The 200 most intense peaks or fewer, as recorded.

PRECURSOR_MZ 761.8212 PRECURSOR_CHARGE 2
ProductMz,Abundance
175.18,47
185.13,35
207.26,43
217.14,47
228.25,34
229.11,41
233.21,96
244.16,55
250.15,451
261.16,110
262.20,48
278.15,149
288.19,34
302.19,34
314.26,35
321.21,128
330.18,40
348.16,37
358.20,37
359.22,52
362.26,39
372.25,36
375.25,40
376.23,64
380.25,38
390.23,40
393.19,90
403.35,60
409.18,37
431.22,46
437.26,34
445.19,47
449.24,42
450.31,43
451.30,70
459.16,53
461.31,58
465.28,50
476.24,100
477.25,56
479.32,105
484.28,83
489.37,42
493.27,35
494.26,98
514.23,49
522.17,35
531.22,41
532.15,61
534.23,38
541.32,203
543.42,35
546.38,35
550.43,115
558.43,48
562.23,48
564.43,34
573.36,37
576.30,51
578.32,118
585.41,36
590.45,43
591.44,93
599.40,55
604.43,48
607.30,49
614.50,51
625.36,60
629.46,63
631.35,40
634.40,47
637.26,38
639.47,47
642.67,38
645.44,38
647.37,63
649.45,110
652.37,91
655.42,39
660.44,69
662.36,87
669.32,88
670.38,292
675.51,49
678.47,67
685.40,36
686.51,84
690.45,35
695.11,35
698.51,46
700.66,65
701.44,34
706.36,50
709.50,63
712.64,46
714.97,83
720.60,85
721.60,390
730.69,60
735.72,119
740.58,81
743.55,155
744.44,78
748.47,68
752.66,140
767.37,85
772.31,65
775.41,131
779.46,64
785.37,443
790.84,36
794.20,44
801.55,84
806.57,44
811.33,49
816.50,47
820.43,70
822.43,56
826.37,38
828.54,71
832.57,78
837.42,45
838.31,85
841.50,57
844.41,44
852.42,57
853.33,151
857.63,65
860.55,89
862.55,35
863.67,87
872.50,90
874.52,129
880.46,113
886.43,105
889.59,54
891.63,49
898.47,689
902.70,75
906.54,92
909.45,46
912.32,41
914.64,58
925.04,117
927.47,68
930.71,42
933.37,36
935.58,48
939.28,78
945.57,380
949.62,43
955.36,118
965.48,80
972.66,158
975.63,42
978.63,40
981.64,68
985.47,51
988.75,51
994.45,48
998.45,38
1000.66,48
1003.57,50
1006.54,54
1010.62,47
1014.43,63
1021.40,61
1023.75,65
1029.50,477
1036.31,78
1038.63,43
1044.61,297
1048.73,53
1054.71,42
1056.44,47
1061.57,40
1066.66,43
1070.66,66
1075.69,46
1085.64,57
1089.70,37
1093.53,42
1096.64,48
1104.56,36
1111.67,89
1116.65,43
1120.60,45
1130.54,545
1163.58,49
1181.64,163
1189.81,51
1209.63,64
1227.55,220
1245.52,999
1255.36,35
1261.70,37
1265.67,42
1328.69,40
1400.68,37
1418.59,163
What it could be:
  NYDTMLDEGYSSK	0.99
Calculated monoisotopic mass: 1521.6293 Da | Precursor mass error: -1.0 ppm | Intensity explained: 36% | Cleavages seen: 9 of 12 | Neutral mass: 1521.628 Da
Assigned peaks:
217.14  y2-NH3
250.15  a2
261.16  b2-NH3
278.15  b2
321.21  y3
375.25  b3-H2O
376.23  b3-NH3
393.19  b3
476.24  b4-H2O
484.28  y4
494.26  b4
541.32  y5
607.30  b5-H2O
625.36  b5
652.37  y6-H2O
670.38  y6
752.66  parent-H2O 2+
767.37  y7-H2O
785.37  y7
853.33  b7
880.46  y8-H2O
898.47  y8
965.48  b8-NH3
1021.40  b9-H2O
1029.50  y9
1130.54  y10
1227.55  y11-H2O
1245.52  y11

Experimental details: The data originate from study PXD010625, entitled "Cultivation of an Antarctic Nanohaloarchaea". The sample: run type: fraction series; organism: Candidatus Nanohaloarchaeum antarcticus with Halorubrum lacusprofundi (enrichment co-culture); material: cells (whole cell protein extract); extract: SDS-PAGE gel slice, in-gel trypsin digest; fraction: gel slice below 52 kDa. The digesting enzyme was trypsin. Instrument: Orbitrap Fusion Lumos. Fragment tolerance: 0.5 m/z.